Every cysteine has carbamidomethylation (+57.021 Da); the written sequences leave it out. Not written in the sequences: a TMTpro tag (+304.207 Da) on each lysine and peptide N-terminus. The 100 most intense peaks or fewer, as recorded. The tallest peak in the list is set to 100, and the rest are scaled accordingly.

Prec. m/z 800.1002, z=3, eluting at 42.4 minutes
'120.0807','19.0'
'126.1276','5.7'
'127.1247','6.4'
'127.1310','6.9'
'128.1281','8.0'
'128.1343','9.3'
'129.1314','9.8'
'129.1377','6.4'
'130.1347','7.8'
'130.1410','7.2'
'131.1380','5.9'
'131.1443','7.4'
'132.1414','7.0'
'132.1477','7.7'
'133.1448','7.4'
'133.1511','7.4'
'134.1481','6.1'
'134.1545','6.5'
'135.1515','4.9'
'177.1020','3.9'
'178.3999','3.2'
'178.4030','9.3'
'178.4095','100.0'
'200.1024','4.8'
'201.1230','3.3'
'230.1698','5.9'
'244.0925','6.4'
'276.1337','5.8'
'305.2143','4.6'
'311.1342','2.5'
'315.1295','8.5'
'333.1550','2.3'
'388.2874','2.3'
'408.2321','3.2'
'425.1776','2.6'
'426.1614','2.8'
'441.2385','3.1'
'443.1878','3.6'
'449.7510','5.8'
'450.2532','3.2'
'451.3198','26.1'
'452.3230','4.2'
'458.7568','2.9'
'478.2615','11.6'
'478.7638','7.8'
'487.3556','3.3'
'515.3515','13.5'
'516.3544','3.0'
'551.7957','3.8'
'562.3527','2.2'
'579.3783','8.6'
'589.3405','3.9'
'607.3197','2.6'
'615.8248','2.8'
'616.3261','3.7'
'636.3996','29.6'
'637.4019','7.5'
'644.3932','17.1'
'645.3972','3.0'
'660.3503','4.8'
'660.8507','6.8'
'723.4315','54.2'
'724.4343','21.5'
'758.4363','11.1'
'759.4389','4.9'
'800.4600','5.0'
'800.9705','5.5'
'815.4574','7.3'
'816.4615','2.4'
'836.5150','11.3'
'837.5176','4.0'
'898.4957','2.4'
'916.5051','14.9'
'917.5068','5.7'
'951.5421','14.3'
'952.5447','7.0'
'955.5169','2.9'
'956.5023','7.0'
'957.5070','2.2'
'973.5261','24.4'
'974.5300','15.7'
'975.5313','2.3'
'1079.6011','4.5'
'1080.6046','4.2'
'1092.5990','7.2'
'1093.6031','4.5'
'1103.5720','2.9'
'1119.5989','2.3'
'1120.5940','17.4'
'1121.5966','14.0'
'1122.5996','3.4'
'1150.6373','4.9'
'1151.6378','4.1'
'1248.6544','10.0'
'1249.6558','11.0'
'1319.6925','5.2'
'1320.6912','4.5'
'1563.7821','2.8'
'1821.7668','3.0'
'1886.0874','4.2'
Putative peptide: PLENGTGFQAQDISGQK
Match confidence: confident
PTMs: only the fixed ones | Elemental formula: C92[13C]14H170N24[15N]4O34 | Mass error: +0.1 ppm | Explained intensity: 74% | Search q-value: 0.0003 | Protein's organism: Homo sapiens
Labelled peaks:
120.08  imm(F)
126.13  reporter
127.12  reporter
127.13  reporter
128.13  reporter
128.13  reporter
129.13  reporter
129.14  reporter
130.13  reporter
130.14  reporter
131.14  reporter
131.14  reporter
132.14  reporter
132.15  reporter
133.14  reporter
133.15  reporter
134.15  reporter
134.15  reporter
135.15  reporter
200.10  internal QA
201.12  internal IS
244.09  internal EN
276.13  internal FQ
305.21  whole tag
315.13  internal AQD
333.16  internal GFQ
443.19  internal QAQD
451.32  y1+
452.32  y1+ iso1
487.36  a2+
515.35  b2+
516.35  b2+ iso1
562.35  y2-NH3+
579.38  y2+
636.40  y3+
637.40  y3+ iso1
644.39  b3+
645.40  b3+ iso1
723.43  y4+
724.43  y4+ iso1
758.44  b4+
759.44  b4+ iso1
815.46  b5+
816.46  b5+ iso1
836.52  y5+
837.52  y5+ iso1
898.50  b6-H2O+
916.51  b6+
917.51  b6+ iso1
951.54  y6+
952.54  y6+ iso1
955.52  b7-H2O+
956.50  b7-NH3+
957.51  b7-NH3+ iso1
973.53  b7+
974.53  b7+ iso1
975.53  b7+ iso2
1079.60  y7+
1080.60  y7+ iso1
1092.60  a8+
1093.60  a8+ iso1
1103.57  b8-NH3+
1120.59  b8+
1121.60  b8+ iso1
1122.60  b8+ iso2
1150.64  y8+
1151.64  y8+ iso1
1248.65  b9+
1249.66  b9+ iso1
1319.69  b10+
1320.69  b10+ iso1

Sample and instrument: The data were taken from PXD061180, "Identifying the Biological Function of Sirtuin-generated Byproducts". Sample: Homo sapiens. Protease: trypsin. Peptides were fragmented with HCD and the spectra were recorded on Orbitrap Fusion Lumos.